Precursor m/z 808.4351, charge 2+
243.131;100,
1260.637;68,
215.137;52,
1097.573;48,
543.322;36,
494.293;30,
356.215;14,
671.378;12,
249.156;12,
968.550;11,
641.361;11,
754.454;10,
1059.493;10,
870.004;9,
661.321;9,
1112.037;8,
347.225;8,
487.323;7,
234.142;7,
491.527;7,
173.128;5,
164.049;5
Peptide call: LEIYEDVLFFLSK
ID confidence: high
Molecular formula: C79H118N14O22
Explained intensity: 72%
Bond coverage: 8 of 12
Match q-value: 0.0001
Measured neutral mass: 1614.856 Da
Order not shown by the fragments: L1-E2, E5-V7, S12-K13
Peak assignments:
m/z 234.14: y2
m/z 347.23: y3
m/z 494.29: y4
m/z 641.36: y5
m/z 754.45: y6
m/z 1097.57: y9
m/z 1260.64: y10
m/z 243.13: b2
m/z 356.22: b3
m/z 215.14: a2

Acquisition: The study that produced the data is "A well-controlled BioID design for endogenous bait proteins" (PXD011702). The biological source of the sample is Homo sapiens. Recorded for this sample: strain: HCT116; material: cells; treatment: doxorubicin and biotin; dose: doxorubicin 1 µM; biotin 50 µM; time: 24 h; medium: McCoy's 5A with dialyzed FBS; extract: streptavidin enrichment of biotinylated proteins. Digestion enzyme: trypsin. MS instrument: Q Exactive. Processing: isotope clusters collapsed and converted to charge 1; other peaks left as measured.